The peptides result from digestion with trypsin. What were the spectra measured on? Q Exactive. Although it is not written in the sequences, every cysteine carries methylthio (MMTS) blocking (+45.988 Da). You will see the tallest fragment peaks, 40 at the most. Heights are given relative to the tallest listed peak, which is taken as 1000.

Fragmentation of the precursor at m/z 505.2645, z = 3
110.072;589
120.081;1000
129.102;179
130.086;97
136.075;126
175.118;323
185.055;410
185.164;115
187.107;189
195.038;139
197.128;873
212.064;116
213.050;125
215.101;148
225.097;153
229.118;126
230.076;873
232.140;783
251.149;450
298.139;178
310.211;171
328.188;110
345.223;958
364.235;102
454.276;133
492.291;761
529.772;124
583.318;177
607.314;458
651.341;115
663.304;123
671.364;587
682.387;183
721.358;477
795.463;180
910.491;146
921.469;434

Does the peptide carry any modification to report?
No modification to report.

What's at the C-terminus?
Arginine, symbol R.

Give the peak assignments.
175.118 = y1+ +R, 232.140 = y2+ +G, 345.223 = y3+ +I, 492.291 = y4+ +F, 607.314 = y5+ +D, 721.358 = y6+ +N, 921.469 = y8+ +SL, 529.772 = y9++ +H, 230.076 = b2+ +DN, 212.064 = b2-H2O+, 213.050 = b2-NH3+, 663.304 = b6-NH3+, 225.097 = internal HS, 251.149 = internal LH, 364.235 = internal ILH, 110.072 = immonium H, 120.081 = immonium F

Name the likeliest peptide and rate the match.
DNILHSLNDFIGR - 99%

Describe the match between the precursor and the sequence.
The error is +2.1 ppm, given a calculated m/z of 505.2634.

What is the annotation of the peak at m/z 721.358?
You are looking at y6+ at m/z 721.358, which corresponds to the last 6 residues (NDFIGR), charge 1+.

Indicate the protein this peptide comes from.
Maintenance of mitochondrial morphology protein 1 (MMM1, P41800), residues 220 to 232.